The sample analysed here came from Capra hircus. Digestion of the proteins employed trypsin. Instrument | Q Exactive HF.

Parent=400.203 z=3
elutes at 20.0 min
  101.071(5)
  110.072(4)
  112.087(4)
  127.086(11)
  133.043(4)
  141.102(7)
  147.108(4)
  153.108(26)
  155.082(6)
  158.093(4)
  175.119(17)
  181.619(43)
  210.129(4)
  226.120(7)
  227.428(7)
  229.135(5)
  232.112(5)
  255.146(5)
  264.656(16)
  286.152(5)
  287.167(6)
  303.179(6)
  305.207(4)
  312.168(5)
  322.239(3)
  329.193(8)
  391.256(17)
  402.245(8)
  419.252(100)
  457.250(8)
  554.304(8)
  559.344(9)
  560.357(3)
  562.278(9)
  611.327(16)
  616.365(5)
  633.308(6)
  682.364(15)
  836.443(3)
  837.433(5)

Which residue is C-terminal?
Arginine (R).

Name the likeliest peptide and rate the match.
{"[+304.2054]-NM[+15.9949]AC[+57.0215]VQR": "near certain, 99%"}

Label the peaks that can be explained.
{"175.119": "y1 +R", "303.179": "y2 +Q", "402.245": "y3 +V", "562.278": "y4 +C[+57.0215]", "633.308": "y5 +A", "419.252": "b1 +[+304.2054]-N", "158.093": "y1-NH3", "286.152": "y2-NH3", "391.256": "a1", "101.071": "imm Q", "112.087": "imm R-NH3", "133.043": "imm C(cam)"}

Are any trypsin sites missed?
There are none.

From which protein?
Calponin-homology (CH) domain-containing protein (A0A8C2NF36), residues 242 to 248; number of other genes with the same peptide: 3.

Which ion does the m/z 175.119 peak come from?
The peak at m/z 175.119 comes from y1, that is, the last residue (R), charge 1+.

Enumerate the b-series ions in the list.
b1.